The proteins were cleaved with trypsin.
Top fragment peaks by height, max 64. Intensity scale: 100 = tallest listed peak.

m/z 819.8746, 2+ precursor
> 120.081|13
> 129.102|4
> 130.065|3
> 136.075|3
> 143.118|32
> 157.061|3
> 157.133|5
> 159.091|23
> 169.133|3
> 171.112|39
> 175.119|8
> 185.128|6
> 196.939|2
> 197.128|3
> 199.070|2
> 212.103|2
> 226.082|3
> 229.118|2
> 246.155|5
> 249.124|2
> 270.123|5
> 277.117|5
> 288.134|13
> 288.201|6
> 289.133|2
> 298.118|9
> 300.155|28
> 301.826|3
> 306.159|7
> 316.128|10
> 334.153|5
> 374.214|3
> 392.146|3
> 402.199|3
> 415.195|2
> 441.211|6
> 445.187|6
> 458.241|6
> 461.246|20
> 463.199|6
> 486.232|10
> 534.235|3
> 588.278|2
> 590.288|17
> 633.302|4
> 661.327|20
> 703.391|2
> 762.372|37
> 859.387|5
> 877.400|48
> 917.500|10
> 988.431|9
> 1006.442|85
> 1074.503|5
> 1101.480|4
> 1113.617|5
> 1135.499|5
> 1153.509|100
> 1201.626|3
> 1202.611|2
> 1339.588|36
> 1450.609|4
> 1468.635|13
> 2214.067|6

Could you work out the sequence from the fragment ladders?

The precursor ion at m/z 819.8746 carries charge 2+, so its neutral mass is 1637.735 Da.

y ladder as read from the C-terminus, with water plus a proton (19.018) as the base:
y1 175.119: +156.101 = R
y2 246.155: +71.036 = A
y3 374.214: +128.059 = Q
y4 461.246: +87.032 = S
y5 590.288: +129.042 = E
y6 661.327: +71.039 = A
y7 762.372: +101.045 = T
y8 877.400: +115.028 = D
y9 1006.442: +129.042 = E
y10 1153.509: +147.067 = F
y11 1339.588: +186.079 = W
y12 1468.635: +129.047 = E
The whole peptide (MH+) lies 170.11 above the last y ion, matching a gap, perhaps A + V, or G + L/I

Stepping through the b ions from the N-terminus, beginning from a proton (1.007):
b2 171.112: +170.105 = a gap, perhaps A + V, or G + L/I
b3 300.155: +129.043 = E
b4 486.232: +186.077 = W
b5 633.302: +147.070 = F

Together the steps give [gap 170.105]EWFEDTAESQAR, with each open stretch written as its mass.

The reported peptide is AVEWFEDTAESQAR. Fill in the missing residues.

170.105: AV, 170.106 by calculation
The peptide's calculated mass is 1637.732 Da.

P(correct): 99%
Matched peaks: imm(F) 120.081 | a2 143.118 | imm(W) 159.091 | b2 171.112 | y1 175.119 | internal VE 229.118 | y2 246.155 | internal FE-CO 249.124 | internal FE 277.117 | internal EW-CO 288.134 | internal EW-H2O 298.118 | b3 300.155 | internal WF-CO 306.159 | internal EW 316.128 | internal WF 334.153 | y3 374.214 | internal FED 392.146 | internal VEW 415.195 | internal EWF-H2O 445.187 | a4 458.241 | y4 461.246 | internal EWF 463.199 | b4 486.232 | y5 590.288 | b5 633.302 | y6 661.327 | y7 762.372 | y8-H2O 859.387 | y8 877.400 | y9-H2O 988.431 | y9 1006.442 | y10-H2O 1135.499 | y10 1153.509 | y11 1339.588 | y12-H2O 1450.609 | y12 1468.635